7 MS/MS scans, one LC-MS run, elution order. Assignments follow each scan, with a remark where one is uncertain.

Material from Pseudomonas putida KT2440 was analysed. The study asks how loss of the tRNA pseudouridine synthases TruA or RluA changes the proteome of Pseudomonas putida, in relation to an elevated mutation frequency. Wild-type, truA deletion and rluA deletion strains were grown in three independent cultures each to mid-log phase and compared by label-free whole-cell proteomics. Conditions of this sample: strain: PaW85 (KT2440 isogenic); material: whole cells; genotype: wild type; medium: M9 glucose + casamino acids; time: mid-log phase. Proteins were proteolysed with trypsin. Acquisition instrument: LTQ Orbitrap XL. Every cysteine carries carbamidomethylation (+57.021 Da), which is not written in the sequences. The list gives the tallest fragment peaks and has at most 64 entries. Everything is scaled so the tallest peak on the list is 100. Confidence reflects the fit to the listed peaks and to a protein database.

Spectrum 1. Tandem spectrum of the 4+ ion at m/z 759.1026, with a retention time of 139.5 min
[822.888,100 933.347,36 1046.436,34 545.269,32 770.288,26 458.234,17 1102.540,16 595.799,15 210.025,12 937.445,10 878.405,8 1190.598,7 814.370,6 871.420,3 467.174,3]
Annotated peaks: 467.174 = b8(2+) | 770.288 = b7 | 814.370 = y15-17(2+) | 822.888 = y15(2+) | 878.405 = y16-17(2+) | 933.347 = b8 | 937.445 = y17(2+) | 1046.436 = b9 | 1102.540 = y10
Proposed sequence: HGNSMQDYILTQPDDSKGNVNNGSVWR picked at isotope +1
Posterior probability: 0.60
Alternative assignments: none of these - 0.40
Neutral mass: 3032.381 Da (M+1 peak)

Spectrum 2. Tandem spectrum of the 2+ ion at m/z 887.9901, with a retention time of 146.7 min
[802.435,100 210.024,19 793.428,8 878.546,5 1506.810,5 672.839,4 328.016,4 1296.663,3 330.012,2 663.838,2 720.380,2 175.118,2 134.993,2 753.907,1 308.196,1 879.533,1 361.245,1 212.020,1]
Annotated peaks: 308.196 = PPL internal | 361.245 = y3 | 753.907 = y14(2+) | 793.428 = y15-18(2+) | 802.435 = y15(2+) | 878.546 = y8 | 1296.663 = y12 | 1506.810 = y14
Proposed sequence: VAPPLSDSEPGLHLTLK picked at isotope +1
Posterior probability: 0.90
Molecular formula: C80H132N20O25
Matched intensity: 75%
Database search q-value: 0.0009
Neutral mass: 1773.966 Da (M+1 peak)

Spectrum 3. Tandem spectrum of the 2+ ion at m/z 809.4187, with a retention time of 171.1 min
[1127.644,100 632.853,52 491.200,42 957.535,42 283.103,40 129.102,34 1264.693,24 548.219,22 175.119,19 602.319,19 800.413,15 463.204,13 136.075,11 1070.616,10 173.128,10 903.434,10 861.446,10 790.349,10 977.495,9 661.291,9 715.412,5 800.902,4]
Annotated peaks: 175.119 = y1 | 283.103 = b3 | 463.204 = a5 | 491.200 = b5 | 548.219 = b6 | 602.319 = y5 | 632.853 = y11(2+) | 715.412 = y6 | 790.349 = b8 | 800.413 = p-18(2+) | 800.902 = p-17(2+) | 903.434 = b9 | 957.535 = y8 | 1070.616 = y9 | 1127.644 = y10 | 1264.693 = y11
Proposed sequence: N[-17.0265]NAAHGIEIIGEQLR
Posterior probability: 0.35
Alternative assignments: NN[-17.0265]AAHGIEIIGEQLR - 0.35; none of these - 0.30
Neutral mass: 1616.823 Da

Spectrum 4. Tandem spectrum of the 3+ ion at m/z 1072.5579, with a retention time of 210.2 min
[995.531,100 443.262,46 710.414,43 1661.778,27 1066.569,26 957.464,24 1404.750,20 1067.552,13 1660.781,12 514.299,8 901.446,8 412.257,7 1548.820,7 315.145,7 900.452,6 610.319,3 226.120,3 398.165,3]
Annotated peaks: 226.120 = PAG internal | 315.145 = b2 | 398.165 = PGDQ internal | 443.262 = y4 | 514.299 = y5 | 610.319 = y13-17(2+) | 710.414 = y7 | 957.464 = b8 | 995.531 = y10 | 1066.569 = y11 | 1404.750 = y15 | 1548.820 = y17
Proposed sequence: WQITEGLEPGDQVIVGSPAGLAPGMPVAPAQK picked at isotope +2
Posterior probability: 0.85
Alternative assignments: none of these - 0.15
Molecular formula: C144H229N37O44S
Matched intensity: 80%
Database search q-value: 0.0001
Neutral mass: 3214.652 Da (M+2 peak)

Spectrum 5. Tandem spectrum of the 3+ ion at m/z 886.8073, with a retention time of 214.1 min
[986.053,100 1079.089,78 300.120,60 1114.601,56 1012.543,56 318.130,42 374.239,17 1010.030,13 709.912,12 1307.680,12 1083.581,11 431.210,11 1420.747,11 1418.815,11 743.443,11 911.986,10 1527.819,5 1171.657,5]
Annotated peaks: 300.120 = b3-18 | 318.130 = b3 | 374.239 = y4 | 431.210 = b4 | 743.443 = y8 | 986.053 = y20(2+) | 1012.543 = y11 | 1079.089 = y22(2+) | 1083.581 = y12 | 1114.601 = y23(2+) | 1307.680 = y14 | 1420.747 = y15
Proposed sequence: STELAGEPIVQILSHAPGN[+0.9840]GQAIGGLK
Posterior probability: 0.85
Alternative assignments: none of these - 0.15
Molecular formula: C116H192N32O39
Matched intensity: 89%
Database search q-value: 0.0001
Neutral mass: 2657.400 Da

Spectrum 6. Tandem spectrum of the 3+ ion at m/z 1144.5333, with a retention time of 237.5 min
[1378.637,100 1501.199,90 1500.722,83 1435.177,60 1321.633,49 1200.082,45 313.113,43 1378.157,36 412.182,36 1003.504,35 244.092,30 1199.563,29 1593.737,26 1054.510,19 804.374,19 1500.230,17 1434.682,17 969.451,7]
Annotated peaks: 244.092 = b2 | 313.113 = b3-18 | 412.182 = b4-18 | 804.374 = y13(2+) | 1200.082 = y20(2+) | 1321.633 = y22(2+) | 1378.637 = y23(2+) | 1435.177 = y24(2+) | 1500.722 = y25(2+) | 1593.737 = y27(2+)
Proposed sequence: NESVMLNGWYEGLSELPEGTELDRAYWDR picked at isotope +2
Posterior probability: 0.90
Molecular formula: C151H221N39O51S
Matched intensity: 66%
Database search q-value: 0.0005
Neutral mass: 3430.578 Da (M+2 peak)

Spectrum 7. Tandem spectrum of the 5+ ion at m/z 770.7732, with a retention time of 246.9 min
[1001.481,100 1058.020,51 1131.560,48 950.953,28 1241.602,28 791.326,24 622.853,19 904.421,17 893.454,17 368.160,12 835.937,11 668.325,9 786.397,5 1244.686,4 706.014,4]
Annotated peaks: 368.160 = GYF internal | 786.397 = y13(2+) | 791.326 = b7 | 835.937 = y14(2+) | 893.454 = y15(2+) | 904.421 = b8 | 950.953 = y16(2+) | 1001.481 = y17(2+) | 1058.020 = y18(2+) | 1131.560 = y19(2+) | 1241.602 = y21(2+)
Proposed sequence: DFKNDGNLFGGSIGYFLTDDVELRLGYDEVHNAR picked at isotope +3
Posterior probability: 0.90
Molecular formula: C171H252N46O56
Matched intensity: 90%
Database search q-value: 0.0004
Neutral mass: 3848.830 Da (M+3 peak)